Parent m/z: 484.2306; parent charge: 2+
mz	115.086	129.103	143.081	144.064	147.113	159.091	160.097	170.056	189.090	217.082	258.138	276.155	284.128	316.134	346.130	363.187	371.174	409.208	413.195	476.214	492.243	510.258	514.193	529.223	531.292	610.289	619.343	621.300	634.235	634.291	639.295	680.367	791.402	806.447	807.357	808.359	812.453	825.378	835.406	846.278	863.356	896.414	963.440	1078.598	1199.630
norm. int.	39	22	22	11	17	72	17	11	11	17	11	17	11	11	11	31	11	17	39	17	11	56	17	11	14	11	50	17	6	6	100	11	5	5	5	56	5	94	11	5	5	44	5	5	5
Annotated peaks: y5 639.295, y6 825.378, W immonium 159.091, y4 510.258, y6-NH3 808.359, y7 896.414, y6(2+) 413.195, a2 115.086, y3 363.187, y1-H2O 129.103, b2 143.081, y1 147.113, SE internal 217.082, y2 276.155, y5-H2O 621.300, y4-H2O 492.243, y6-H2O 807.357
Sequences that fit:
* AAWEFSEK [confident, 99%]
PTMs: none
Calculated monoisotopic mass: 966.4447 Da
Bond coverage: 7 of 7
Protein: Cinnamoyl-CoA reductase 2 (LOC101512665, A0A1S2XDT6)
Position in protein: 176-183
Taxon: Cicer arietinum
Observed mass: 966.447 Da
Order taken from the database: none

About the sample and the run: The biological material was derived from Cicer arietinum. Sample details: material: seed; extract: TiO2 phosphopeptide enrichment. Proteins were subjected to digestion with trypsin. Which instrument? TripleTOF 6600.